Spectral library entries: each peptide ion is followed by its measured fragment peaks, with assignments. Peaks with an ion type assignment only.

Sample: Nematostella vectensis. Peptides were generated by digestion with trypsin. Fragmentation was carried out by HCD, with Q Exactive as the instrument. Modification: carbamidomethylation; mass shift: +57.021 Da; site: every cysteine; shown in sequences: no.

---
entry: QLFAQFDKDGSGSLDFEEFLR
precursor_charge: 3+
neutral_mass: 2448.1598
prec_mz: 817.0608
mzs: [175.119, 200.103, 214.155, 224.139, 225.123, 235.108, 242.149, 263.102, 347.172, 372.191, 376.186, 389.219, 435.272, 442.244, 443.232, 564.315, 570.304, 571.294, 693.356, 800.386, 805.386, 811.058, 840.423, 931.435, 931.929, 955.451, 986.950, 1068.542, 1104.517, 1155.569, 1212.585, 1356.650, 1471.669]
intensities: [25, 15, 69, 31, 11, 20, 29, 32, 18, 56, 18, 18, 29, 13, 16, 38, 12, 12, 41, 15, 12, 29, 86, 17, 21, 100, 24, 21, 39, 15, 33, 31, 20]
annotation: ["y_1", "int AQ", "a_2", "b_2-18", "b_2-17", "int FD-28", "b_2", "int FD", "int FAQ", "b_3-17", "int LDF", "b_3", "y_3", "b_4-18", "b_4-17", "y_4", "b_5-18", "b_5-17", "y_5", "y_14(2+)", "b_15(2+)", "precursor-18(3+)", "y_6", "y_16(2+)", "y_16(2+) 13C", "y_7", "y_17-17(2+)", "y_8", "y_19(2+)", "y_9", "y_10", "y_12", "y_13"]
Confidence: almost certain

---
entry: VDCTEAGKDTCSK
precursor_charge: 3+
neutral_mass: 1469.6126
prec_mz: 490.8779
mzs: [129.102, 215.103, 495.220, 548.750, 619.760, 620.255, 686.276, 795.366, 866.400]
intensities: [19, 19, 13, 16, 14, 15, 100, 22, 22]
annotation: ["y_1-18", "b_2", "y_4", "y_10(2+)", "y_11-18(2+)", "y_11-17(2+)", "y_12(2+)", "y_7", "y_8"]
Confidence: almost certain

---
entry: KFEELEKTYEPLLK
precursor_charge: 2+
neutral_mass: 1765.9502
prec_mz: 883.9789
mzs: [129.102, 130.086, 136.076, 147.113, 183.149, 211.144, 242.186, 260.197, 276.170, 277.117, 324.230, 387.202, 405.213, 470.333, 599.374, 647.342, 737.392, 746.401, 754.385, 776.384, 810.933, 819.935, 863.490, 874.970, 875.466, 904.479, 991.578, 1120.629, 1233.719, 1297.634, 1362.742, 1491.799, 1507.757, 1620.847]
intensities: [72, 13, 15, 30, 10, 24, 10, 49, 12, 10, 9, 10, 12, 100, 11, 15, 9, 28, 26, 28, 28, 37, 31, 21, 32, 14, 25, 27, 18, 49, 16, 15, 20, 11]
annotation: ["y_1-18", "y_1-17", "immonium Y", "y_1", "int PL-28", "int PL", "y_2-18", "y_2", "b_2", "int FE", "int PLL", "b_3-18", "b_3", "y_4", "y_5", "b_5", "y_12-18(2+)", "y_12(2+)", "b_12(2+)", "b_6", "b_13(2+)", "y_13(2+)", "y_7", "precursor-18(2+)", "precursor-17(2+)", "b_7", "y_8", "y_9", "y_10", "b_10", "y_11", "y_12", "b_12", "b_13"]
Confidence: almost certain

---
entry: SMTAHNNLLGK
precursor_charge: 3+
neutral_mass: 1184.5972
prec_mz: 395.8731
mzs: [84.081, 86.097, 87.056, 104.053, 110.072, 129.102, 130.086, 145.097, 147.113, 173.092, 186.124, 191.085, 204.134, 209.103, 219.079, 252.107, 310.151, 317.217, 342.176, 389.713, 398.227, 433.746, 475.263, 484.270, 540.785, 549.788, 658.387, 795.448]
intensities: [44, 55, 33, 23, 48, 56, 25, 23, 27, 9, 22, 100, 87, 8, 19, 7, 10, 22, 8, 7, 86, 24, 9, 48, 8, 10, 20, 18]
annotation: ["immonium K-17", "immonium L/I", "immonium N", "immonium M", "immonium H", "y_1-18", "y_1-17", "int TA-28", "y_1", "int TA", "y_2-18", "a_2", "y_2", "int AH", "b_2", "int HN", "int TAH", "y_3", "int NNL", "y_7-17(2+)", "y_7(2+)", "y_8(2+)", "y_9-18(2+)", "y_9(2+)", "y_10-18(2+)", "y_10(2+)", "y_6", "y_7"]
Confidence: almost certain

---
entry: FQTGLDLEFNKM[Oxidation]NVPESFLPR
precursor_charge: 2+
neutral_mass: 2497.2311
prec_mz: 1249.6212
mzs: [175.119, 272.172, 276.134, 385.256, 387.189, 619.355, 662.317, 845.450, 904.444, 918.972, 944.519, 976.485, 1058.556, 1080.064, 1080.565, 1112.055, 1141.599, 1205.599, 1217.629, 1240.616, 1241.109, 1269.699, 1293.642, 1383.741, 1447.735, 1530.813, 1589.800, 1594.819, 1653.779, 1723.863, 1836.943]
intensities: [6, 27, 9, 11, 8, 19, 8, 94, 10, 13, 14, 7, 13, 7, 11, 12, 16, 12, 100, 17, 28, 6, 7, 9, 12, 12, 9, 15, 12, 8, 10]
annotation: ["y_1", "y_2", "b_2", "y_3", "int TGLD", "y_5", "b_6", "y_7", "b_8", "y_15(2+)", "y_8", "y_16(2+)", "y_9", "y_19-64(2+)", "y_19-64(2+) 13C", "y_19(2+)", "y_10-64", "y_10", "precursor-64(2+)", "precursor-18(2+)", "precursor-17(2+)", "y_11-64", "b_11", "y_12-64", "y_12", "y_13-64", "b_14-64", "y_13", "b_14", "y_14", "y_15"]
Confidence: almost certain